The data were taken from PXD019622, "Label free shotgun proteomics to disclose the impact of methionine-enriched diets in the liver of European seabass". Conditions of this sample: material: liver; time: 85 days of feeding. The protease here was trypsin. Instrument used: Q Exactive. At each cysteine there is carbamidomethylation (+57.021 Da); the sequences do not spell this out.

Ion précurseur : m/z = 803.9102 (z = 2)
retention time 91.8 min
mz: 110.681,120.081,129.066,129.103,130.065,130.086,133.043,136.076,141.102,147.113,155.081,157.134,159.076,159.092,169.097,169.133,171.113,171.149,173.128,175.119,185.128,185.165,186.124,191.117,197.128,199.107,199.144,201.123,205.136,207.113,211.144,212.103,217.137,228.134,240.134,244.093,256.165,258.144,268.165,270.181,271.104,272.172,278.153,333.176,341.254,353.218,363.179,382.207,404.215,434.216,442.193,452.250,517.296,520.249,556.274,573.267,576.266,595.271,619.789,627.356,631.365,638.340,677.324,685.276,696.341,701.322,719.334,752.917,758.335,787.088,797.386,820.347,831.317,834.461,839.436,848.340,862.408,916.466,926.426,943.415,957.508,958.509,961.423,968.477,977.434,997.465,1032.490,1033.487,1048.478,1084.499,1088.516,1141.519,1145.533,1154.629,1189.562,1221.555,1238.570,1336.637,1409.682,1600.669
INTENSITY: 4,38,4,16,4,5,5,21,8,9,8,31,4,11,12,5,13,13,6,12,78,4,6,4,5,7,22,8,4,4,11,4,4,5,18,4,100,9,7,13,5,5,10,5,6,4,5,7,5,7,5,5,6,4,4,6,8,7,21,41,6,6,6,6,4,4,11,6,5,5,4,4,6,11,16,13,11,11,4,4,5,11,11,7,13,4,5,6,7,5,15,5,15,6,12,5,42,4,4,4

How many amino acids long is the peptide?
15 residues.

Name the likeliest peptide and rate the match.
1) ALALPGSAENEYIMK - 0.99

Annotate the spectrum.
mz,ion
129.103,y1-H2O
130.086,y1-NH3
136.076,imm Y
147.113,y1
157.134,a2
185.128,b2
256.165,b3
268.165,int. LPG
278.153,y2
442.193,int. PGSAE
619.789,y11^2
797.386,y6
926.426,y7
997.465,y8
1084.499,y9
1141.519,y10
1221.555,y11-NH3
1238.570,y11

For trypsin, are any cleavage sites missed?
None.

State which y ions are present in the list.
y1, y2, y6, y7, y8, y9, y10 and y11.